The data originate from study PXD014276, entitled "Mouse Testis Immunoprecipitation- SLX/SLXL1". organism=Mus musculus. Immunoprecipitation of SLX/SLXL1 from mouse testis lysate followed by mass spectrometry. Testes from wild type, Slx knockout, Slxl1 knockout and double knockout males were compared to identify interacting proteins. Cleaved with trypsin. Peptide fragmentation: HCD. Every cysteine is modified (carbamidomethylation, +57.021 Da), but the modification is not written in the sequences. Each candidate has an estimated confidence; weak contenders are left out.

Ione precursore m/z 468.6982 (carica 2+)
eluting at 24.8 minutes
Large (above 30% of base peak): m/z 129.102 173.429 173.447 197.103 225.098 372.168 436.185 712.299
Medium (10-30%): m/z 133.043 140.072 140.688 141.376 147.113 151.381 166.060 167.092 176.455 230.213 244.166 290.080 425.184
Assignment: SHFECEK (99%)
Modifications: only the fixed ones
Monoisotopic mass: 935.3807 Da
Error: +1.2 ppm
Intensity explained: 58%
Precursor neutral mass: 935.382 Da
Residues whose order the peaks leave open: C5-E6
Fragment annotation: 129.102 y1-H2O, 133.043 Imm-C(cam), 147.113 y1, 197.103 a2, 225.098 b2, 290.080 EC internal, 372.168 b3, 425.184 y6++, 436.185 y3, 712.299 y5